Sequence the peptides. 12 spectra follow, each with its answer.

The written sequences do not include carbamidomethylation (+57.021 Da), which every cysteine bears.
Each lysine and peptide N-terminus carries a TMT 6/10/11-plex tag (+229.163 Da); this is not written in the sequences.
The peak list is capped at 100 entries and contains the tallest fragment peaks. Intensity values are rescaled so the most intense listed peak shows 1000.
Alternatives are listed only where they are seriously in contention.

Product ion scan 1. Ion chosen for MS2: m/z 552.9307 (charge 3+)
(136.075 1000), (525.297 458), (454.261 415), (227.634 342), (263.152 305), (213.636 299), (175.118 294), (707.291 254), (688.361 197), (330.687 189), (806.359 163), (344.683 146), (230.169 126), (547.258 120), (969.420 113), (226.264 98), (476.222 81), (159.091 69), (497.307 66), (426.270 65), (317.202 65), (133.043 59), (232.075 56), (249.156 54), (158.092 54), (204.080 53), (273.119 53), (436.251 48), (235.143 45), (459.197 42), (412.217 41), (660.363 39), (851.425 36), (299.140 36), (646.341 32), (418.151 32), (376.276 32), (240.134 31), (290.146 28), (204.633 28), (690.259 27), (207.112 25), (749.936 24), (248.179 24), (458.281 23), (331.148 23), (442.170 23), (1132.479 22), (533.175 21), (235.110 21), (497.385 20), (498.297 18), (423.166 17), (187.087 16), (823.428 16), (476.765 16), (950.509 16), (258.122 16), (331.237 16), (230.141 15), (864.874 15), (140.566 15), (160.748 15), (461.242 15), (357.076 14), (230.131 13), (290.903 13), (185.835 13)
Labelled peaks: y1 175.118, y2 290.146, y3 476.222, y4 547.258, y5 707.291, y6 806.359, y7 969.420, y8 1132.479, b1 317.202, b2 454.261, b2^2 227.634, b3 525.297, b3^2 263.152, b4 688.361, b4^2 344.683, b5 851.425, y1-17 158.092, y2-17 273.119, y3-17 459.197, y5-17 690.259, b2-18 436.251, a2 426.270, a3 497.307, a4 660.363, a5 823.428, int(CA-28) 204.080, int(CA) 232.075, int(AW) 258.122, int(CAW) 418.151, int(YVC) 423.166, imm. C(cam) 133.043, imm. Y 136.075, imm. W 159.091, cleaved tag 230.169
Potential peptides:
1) SHAYYVCAWDR | 0.99
Precursor error: -0.9 ppm; Order not shown by the fragments: none

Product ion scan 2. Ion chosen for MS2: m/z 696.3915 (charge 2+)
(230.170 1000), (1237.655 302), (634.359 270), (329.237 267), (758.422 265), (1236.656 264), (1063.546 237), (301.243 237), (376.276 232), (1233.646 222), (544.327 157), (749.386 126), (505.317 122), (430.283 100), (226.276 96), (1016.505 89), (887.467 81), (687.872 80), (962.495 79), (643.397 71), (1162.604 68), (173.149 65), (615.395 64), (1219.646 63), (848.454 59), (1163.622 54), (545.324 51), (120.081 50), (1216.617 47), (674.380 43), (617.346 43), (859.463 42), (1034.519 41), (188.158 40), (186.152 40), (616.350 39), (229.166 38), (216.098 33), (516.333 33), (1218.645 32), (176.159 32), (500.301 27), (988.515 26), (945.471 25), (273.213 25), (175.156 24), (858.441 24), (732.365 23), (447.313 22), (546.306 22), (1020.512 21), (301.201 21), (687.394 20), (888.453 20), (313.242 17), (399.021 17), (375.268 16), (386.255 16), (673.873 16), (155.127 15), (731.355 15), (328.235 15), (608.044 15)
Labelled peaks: y1 376.276, y2 505.317, y3 634.359, y4 749.386, y5 848.454, y6 962.495, y7 1063.546, b1 329.237, b2 430.283, b3 544.327, b4 643.397, b5 758.422, b6 887.467, b7 1016.505, y3-18 616.350, y4-17 732.365, y6-17 945.471, a1 301.243, a3 516.333, a7 988.515, p-17^2 687.872, int(TN) 216.098, cleaved tag 230.170
Potential peptides:
1) VTNVDEEK | 0.99
Precursor error: -1.8 ppm; Order not shown by the fragments: none

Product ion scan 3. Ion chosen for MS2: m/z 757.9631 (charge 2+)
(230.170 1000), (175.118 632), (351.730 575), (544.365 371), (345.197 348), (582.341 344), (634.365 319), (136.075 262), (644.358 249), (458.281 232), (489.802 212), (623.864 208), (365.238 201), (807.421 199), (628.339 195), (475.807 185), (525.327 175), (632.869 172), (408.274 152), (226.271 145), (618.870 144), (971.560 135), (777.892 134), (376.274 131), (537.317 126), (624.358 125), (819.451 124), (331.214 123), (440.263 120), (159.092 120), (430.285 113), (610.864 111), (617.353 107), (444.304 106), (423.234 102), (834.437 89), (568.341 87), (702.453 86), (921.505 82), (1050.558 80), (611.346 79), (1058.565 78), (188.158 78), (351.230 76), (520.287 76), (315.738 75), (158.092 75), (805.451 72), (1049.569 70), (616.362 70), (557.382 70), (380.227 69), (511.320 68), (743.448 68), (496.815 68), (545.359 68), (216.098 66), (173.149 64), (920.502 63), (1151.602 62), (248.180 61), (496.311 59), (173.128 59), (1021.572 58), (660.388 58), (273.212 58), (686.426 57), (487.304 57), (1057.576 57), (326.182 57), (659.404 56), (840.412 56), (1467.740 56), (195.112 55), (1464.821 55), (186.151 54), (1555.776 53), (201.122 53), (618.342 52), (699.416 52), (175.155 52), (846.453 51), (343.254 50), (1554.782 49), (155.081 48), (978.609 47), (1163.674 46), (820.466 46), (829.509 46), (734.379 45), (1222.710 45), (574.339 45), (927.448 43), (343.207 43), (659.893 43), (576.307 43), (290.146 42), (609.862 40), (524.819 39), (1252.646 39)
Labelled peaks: y1 376.274, y3 544.365, y4 659.404, y6 829.509, b1 331.214, b2 444.304, b3 557.382, b4 686.426, b5 743.448, b7 971.560, y2-17 430.285, cleaved tag 230.170
Potential peptides:
1) TILEGIDPAK | 0.90
Precursor error: -0.3 ppm; Order not shown by the fragments: P8-A9

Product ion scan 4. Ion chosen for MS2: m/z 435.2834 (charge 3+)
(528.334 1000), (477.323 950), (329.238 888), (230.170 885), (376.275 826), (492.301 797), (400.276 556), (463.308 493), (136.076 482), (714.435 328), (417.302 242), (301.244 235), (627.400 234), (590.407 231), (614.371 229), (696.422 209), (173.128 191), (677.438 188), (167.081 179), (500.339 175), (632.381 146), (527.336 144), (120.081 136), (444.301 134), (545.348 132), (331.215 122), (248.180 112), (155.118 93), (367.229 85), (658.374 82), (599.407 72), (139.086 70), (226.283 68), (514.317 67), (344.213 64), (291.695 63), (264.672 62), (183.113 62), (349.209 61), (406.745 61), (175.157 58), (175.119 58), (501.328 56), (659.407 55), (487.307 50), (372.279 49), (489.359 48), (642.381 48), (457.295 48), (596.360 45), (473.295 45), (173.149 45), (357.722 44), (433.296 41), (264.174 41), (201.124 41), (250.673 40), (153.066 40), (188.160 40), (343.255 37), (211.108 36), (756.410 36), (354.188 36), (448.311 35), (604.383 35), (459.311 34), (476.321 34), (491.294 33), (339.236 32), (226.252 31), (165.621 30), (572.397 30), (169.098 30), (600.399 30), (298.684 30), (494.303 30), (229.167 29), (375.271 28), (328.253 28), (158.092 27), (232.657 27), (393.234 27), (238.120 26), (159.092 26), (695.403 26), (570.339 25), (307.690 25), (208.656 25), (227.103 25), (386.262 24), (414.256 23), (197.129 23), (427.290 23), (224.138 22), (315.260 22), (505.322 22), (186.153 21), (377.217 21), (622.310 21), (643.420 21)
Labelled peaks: y1 376.275, y2 477.323, y3 590.407, y4 677.438, b1 329.238, b2 400.276, b3 528.334, b4 627.400, b5 714.435, y2-18 459.311, y3-18 572.397, b5-18 696.422, a1 301.244, a2 372.279, a3 500.339, a4 599.407, int(SI-28) 173.128, int(SI-18) 183.113, int(SI) 201.124, cleaved tag 230.170
Potential peptides:
1) VAQVSITK | 0.99
Precursor error: +0.5 ppm; Order not shown by the fragments: none

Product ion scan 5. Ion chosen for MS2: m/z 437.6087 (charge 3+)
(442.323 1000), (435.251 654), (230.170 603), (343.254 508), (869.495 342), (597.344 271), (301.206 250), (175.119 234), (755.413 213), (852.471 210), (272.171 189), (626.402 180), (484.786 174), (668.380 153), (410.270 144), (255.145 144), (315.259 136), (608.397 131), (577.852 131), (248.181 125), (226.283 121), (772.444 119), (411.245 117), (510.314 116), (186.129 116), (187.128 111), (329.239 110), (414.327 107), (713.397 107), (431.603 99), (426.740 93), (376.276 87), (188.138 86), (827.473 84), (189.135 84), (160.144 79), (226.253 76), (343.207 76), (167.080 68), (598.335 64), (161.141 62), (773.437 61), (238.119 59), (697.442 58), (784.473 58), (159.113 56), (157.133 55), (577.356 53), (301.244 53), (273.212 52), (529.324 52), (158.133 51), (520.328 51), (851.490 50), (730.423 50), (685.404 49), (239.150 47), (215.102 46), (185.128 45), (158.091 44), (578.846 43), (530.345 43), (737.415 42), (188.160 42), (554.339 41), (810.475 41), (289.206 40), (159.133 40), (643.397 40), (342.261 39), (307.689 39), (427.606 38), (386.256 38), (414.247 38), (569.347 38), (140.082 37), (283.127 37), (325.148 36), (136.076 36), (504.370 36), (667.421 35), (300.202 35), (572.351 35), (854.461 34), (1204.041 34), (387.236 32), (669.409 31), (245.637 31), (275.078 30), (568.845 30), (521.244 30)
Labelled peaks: y1 175.119, y2 272.171, y5^2 307.689, y6 685.404, y6^2 343.207, y7 772.444, y8 869.495, y8^2 435.251, y9^2 484.786, b1 343.254, b2 442.323, b4 626.402, b5 697.442, b6 784.473, b8^2 520.328, b9^2 568.845, y1-17 158.091, y2-17 255.145, y3-17 411.245, y4-17 510.314, y5-17 597.344, y6-17 668.380, y7-17 755.413, y8-18 851.490, y8-17 852.471, y8-17^2 426.740, b4-18 608.397, a1 315.259, a2 414.327, p-18^3 431.603, int(ASVR) 414.247, cleaved tag 230.170, b9^2 M+1 569.347
Potential peptides:
1) LVPSASVRPR | 0.99
Precursor error: +0.7 ppm; Order not shown by the fragments: V7-R8

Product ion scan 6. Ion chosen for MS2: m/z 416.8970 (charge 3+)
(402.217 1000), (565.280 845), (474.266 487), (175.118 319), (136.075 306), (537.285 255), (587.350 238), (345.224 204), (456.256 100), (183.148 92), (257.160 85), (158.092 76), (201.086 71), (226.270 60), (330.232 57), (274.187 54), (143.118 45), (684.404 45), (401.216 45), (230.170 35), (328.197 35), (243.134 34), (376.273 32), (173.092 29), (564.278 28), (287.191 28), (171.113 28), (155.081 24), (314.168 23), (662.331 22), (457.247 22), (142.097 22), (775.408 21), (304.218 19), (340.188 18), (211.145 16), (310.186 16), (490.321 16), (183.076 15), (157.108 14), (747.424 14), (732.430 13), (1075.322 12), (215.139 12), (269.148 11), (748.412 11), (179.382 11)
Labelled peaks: y1 175.118, y2 274.187, y3 345.224, y4 474.266, y5 587.350, y6 684.404, b1 287.191, b2 402.217, b3 565.280, b4 662.331, y1-18 157.108, y1-17 158.092, y2-17 257.160, y3-17 328.197, y4-18 456.256, a3 537.285, int(AV-28) 143.118, int(AV) 171.113, int(EA-28) 173.092, int(EA-18) 183.076, int(PL-28) 183.148, int(EA) 201.086, int(PL) 211.145, int(LE-28) 215.139, int(LE) 243.134, int(LEA) 314.168, int(PLE) 340.188, imm. Y 136.075, cleaved tag 230.170
Potential peptides:
1) GDYPLEAVR | 0.99
Precursor error: -1.7 ppm; Order not shown by the fragments: none

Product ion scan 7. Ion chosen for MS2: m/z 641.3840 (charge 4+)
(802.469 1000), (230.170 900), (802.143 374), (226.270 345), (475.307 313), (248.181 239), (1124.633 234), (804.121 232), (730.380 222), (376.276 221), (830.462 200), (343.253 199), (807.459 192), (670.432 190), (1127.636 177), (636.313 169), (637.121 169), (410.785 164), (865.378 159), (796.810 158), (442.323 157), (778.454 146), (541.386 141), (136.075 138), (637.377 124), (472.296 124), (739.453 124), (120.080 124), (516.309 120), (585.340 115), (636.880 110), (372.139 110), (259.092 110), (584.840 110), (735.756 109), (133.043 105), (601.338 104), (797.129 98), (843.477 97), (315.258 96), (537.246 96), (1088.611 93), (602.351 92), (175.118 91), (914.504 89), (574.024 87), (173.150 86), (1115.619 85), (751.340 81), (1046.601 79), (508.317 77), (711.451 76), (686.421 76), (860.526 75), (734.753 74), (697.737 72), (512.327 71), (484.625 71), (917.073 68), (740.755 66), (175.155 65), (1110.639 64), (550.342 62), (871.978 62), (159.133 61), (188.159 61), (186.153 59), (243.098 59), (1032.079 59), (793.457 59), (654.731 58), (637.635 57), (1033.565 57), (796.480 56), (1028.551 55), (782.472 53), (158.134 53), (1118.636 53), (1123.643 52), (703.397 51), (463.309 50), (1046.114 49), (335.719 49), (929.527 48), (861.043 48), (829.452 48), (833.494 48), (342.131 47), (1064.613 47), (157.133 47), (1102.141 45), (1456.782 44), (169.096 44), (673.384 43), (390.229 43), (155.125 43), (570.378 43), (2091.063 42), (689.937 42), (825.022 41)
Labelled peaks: y1 376.276, y3^2 410.785, y4^2 475.307, y6^2 711.451, y7^3 512.327, y8^2 825.022, y8^3 550.342, y9^2 860.526, y9^3 574.024, y10^2 917.073, y11^3 654.731, y12^2 1046.114, y12^3 697.737, y13^2 1110.639, y13^3 740.755, b1 343.253, b2 472.296, b3 601.338, b4 730.380, b5 843.477, b6 914.504, b7 1028.551, b10^2 807.459, b11^2 871.978, y13-17^2 1102.141, a1 315.258, p-18^4 636.880, p-17^4 637.121, cleaved tag 230.170, p-17^4 M+1 637.377
Potential peptides:
1) LEEELANLKDESKK | 0.98
Precursor error: -0.7 ppm; Order not shown by the fragments: K9-D10, S12-K13

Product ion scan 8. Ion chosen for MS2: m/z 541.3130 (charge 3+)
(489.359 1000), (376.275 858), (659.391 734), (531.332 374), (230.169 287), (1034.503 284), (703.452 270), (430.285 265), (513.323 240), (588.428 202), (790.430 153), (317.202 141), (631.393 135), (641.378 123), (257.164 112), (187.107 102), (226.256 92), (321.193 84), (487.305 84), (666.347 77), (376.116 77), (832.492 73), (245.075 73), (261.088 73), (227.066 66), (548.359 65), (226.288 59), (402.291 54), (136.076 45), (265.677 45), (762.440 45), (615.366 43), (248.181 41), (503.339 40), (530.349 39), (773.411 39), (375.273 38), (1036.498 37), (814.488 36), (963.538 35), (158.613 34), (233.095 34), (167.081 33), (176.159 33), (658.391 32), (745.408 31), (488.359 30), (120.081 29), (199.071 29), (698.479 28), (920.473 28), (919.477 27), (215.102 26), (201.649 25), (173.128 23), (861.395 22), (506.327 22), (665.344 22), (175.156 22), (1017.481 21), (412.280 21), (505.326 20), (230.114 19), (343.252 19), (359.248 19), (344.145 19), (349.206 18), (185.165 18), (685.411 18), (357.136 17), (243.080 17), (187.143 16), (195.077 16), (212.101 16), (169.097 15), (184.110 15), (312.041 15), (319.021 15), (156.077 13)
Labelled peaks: y1 376.275, y2 489.359, y3 588.428, y4 703.452, y5 832.492, y6 963.538, b1 317.202, b2 430.285, b3 531.332, b4 659.391, b5 790.430, b6 919.477, b7 1034.503, y1-17 359.248, y5-18 814.488, b2-18 412.280, b3-18 513.323, b4-18 641.378, b5-17 773.411, b7-17 1017.481, a2 402.291, a3 503.339, a4 631.393, a5 762.440, int(DV-28) 187.107, int(TQ-18) 212.101, int(DV) 215.102, int(ED-18) 227.066, int(TQ) 230.114, int(ME-28) 233.095, int(ME-18) 243.080, int(ED) 245.075, int(ME) 261.088, int(EDV) 344.145, int(MED) 376.116, cleaved tag 230.169, b6 M+1 920.473
Potential peptides:
1) SLTQMEDVLK | 0.99
Precursor error: +0.6 ppm; Order not shown by the fragments: none

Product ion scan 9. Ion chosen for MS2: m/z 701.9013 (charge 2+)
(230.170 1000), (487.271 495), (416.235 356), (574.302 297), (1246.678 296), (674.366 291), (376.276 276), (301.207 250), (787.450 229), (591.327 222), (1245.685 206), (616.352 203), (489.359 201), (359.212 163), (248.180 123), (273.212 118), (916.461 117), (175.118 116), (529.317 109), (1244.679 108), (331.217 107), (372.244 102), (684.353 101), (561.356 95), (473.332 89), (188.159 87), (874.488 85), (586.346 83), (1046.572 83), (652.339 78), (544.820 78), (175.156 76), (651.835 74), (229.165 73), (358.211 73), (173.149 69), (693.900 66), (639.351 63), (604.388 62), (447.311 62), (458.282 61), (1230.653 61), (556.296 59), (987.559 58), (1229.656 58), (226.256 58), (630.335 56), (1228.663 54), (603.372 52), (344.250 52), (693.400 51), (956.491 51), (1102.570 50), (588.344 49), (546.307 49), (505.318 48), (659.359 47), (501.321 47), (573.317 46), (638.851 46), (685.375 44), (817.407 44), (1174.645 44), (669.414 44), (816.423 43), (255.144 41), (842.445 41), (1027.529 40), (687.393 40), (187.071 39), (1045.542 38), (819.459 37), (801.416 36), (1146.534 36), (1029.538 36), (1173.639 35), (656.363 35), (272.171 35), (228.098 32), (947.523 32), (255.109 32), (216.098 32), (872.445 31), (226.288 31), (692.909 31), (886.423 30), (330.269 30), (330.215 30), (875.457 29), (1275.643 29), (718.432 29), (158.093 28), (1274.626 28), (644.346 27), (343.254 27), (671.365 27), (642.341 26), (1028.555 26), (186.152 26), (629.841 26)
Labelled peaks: y1 376.276, y2 447.311, y3 561.356, y5 787.450, y6 874.488, y7 987.559, b1 301.207, b2 416.235, b3 529.317, b4 616.352, b6 842.445, b7 956.491, b8 1027.529, a1 273.212, a3 501.321, cleaved tag 230.170
Potential peptides:
1) ADLSPENAK | 0.99
Precursor error: +0.8 ppm; Order not shown by the fragments: P5-E6

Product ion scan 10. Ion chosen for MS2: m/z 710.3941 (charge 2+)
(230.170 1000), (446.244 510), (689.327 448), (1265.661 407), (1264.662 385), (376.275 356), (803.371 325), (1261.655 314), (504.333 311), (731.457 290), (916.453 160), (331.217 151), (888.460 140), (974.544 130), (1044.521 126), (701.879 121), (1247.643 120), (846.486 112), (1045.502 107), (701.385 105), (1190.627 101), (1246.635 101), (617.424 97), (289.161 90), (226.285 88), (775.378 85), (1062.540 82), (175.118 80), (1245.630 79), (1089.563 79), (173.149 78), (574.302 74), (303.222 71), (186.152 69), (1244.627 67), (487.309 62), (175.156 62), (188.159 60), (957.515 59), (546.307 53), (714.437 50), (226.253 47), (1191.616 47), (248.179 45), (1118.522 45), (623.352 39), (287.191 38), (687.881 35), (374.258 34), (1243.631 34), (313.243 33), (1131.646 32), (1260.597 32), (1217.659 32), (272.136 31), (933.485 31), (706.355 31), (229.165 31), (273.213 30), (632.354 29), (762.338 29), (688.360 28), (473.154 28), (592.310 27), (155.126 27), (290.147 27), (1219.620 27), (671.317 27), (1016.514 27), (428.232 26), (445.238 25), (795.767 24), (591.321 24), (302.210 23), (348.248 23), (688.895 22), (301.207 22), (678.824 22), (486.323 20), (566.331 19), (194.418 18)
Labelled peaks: y1 376.275, y2 504.333, y4 731.457, y5 846.486, y6 974.544, y7 1089.563, b1 331.217, b2 446.244, b3 574.302, b4 689.327, b5 803.371, b6 916.453, b7 1044.521, y2-18 486.323, y2-17 487.309, y4-17 714.437, y6-17 957.515, b2-18 428.232, b4-18 671.317, a1 303.222, a3 546.307, a5 775.378, a6 888.460, a7 1016.514, p-18^2 701.385, p-17^2 701.879, cleaved tag 230.170
Potential peptides:
1) TDQDNIQK | 0.99
Precursor error: -2.4 ppm; Order not shown by the fragments: none

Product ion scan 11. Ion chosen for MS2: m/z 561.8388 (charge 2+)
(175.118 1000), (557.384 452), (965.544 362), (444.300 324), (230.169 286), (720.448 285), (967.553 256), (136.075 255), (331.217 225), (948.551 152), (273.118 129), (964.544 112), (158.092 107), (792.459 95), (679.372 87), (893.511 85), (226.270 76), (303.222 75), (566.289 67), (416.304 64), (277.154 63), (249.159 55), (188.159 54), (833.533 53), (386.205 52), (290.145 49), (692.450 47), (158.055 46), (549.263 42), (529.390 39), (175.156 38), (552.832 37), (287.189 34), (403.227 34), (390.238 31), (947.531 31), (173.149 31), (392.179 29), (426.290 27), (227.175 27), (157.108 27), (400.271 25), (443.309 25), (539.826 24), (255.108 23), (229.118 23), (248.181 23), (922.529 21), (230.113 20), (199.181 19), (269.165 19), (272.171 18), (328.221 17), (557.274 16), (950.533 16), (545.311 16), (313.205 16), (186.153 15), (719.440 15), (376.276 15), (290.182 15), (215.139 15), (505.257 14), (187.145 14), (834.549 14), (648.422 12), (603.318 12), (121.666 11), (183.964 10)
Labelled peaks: y1 175.118, y2 290.145, y3 403.227, y4 566.289, y5 679.372, y6 792.459, b1 331.217, b2 444.300, b3 557.384, b4 720.448, b5 833.533, b6 948.551, y1-18 157.108, y1-17 158.092, y2-17 273.118, y3-17 386.205, y4-17 549.263, b2-18 426.290, a1 303.222, a2 416.304, a3 529.390, a4 692.450, p-18^2 552.832, int(II-28) 199.181, int(II) 227.175, int(LD) 229.118, int(IY-28) 249.159, int(IY) 277.154, int(IIY) 390.238, int(YLD) 392.179, imm. Y 136.075, cleaved tag 230.169
Potential peptides:
1) TIIYLDR | 0.99
Precursor error: -1.5 ppm; Order not shown by the fragments: none

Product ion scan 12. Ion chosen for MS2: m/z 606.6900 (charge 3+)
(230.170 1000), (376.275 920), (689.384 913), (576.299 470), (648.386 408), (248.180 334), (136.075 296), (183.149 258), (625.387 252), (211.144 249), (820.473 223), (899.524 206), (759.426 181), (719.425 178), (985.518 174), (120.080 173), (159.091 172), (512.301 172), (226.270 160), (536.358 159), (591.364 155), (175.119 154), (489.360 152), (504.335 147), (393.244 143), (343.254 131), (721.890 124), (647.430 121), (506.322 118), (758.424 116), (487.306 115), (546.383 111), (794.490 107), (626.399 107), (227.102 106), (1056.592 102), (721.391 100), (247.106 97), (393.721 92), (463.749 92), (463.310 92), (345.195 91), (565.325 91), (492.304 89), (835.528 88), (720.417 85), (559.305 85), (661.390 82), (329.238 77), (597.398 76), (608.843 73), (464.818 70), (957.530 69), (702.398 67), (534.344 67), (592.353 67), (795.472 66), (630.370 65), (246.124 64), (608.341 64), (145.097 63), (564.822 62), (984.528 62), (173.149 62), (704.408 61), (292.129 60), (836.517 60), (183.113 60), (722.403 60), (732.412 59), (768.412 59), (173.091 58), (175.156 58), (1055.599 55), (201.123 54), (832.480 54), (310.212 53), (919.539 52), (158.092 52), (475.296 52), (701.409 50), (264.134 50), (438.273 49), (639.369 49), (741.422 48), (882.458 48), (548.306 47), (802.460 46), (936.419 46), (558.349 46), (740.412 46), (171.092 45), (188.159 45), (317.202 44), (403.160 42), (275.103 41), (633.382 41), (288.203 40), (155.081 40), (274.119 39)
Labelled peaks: y1 376.275, y2 504.335, y3 591.364, y4 648.386, y5 719.425, y6 820.473, y7 919.539, b4 576.299, b5 689.384, b7 899.524, y2-17 487.306, y4-18 630.370, y5-18 701.409, y5-17 702.398, y6-18 802.460, b4-64 512.301, b5-64 625.387, b7-64 835.528, a4 548.306, a5 661.390, int(PLV) 310.212, cleaved tag 230.170
Potential peptides:
1) M[+15.9949]AGAIPLVTAGSQK | 0.99
Precursor error: -0.3 ppm; Order not shown by the fragments: M1-A4, P6-L7

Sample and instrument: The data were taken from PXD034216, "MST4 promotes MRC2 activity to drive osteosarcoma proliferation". Species of origin: Homo sapiens. Recorded for this sample: strain: SaOS-2; material: osteosarcoma cells; tmt mix: MST4 overexpression and empty vector control, three replicates each. Digestion: trypsin. Instrument and fragmentation method: Orbitrap Fusion, HCD.